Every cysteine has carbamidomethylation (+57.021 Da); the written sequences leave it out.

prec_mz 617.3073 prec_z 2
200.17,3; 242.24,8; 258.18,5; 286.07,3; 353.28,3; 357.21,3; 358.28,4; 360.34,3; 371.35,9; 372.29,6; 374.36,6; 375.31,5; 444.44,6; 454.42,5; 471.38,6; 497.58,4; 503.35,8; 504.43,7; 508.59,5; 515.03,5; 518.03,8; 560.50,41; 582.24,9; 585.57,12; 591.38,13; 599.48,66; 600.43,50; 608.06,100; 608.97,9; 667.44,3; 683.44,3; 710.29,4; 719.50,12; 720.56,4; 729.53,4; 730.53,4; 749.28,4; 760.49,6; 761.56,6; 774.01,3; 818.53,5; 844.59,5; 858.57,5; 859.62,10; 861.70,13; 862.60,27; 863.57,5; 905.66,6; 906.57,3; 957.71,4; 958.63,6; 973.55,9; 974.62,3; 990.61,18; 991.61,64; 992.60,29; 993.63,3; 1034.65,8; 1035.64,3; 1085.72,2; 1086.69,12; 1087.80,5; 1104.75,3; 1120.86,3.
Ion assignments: y3 +AER at 375.31, y5 +SE at 591.38, y6 +K at 719.50, y6++ at 360.34, y7 +V at 818.53, y8 +S at 905.66, y9 +E at 1034.65, y9++ at 518.03, y10++ +Q at 582.24, b2 +AQ at 200.17, b7 at 730.53, b8 +E at 859.62, y3-NH3 at 358.28, prec-H2O++ at 608.06, y6 M+1 at 720.56, y8 M+1 at 906.57, y9 M+1 at 1035.64
Possible peptides:
* AQESVKSEAER (confident)
Modifications: none
Elemental formula: C49H84N16O21
Protein: Small ribosomal subunit protein uS2 (rpsB, A6QGF6)
Species: Staphylococcus aureus
Specificity: one end was not made by the enzyme

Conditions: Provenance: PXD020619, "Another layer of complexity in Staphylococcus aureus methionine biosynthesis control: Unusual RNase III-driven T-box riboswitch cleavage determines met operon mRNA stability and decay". The sample was sourced from Staphylococcus aureus subsp. aureus str. Newman. Sample details: strain: Newman; material: cells; medium: chemically defined medium without methionine; treatment: methionine addition after methionine deprivation; dose: 10 mM methionine. The protease used was trypsin. Expect fragment mass errors of up to 0.5 m/z.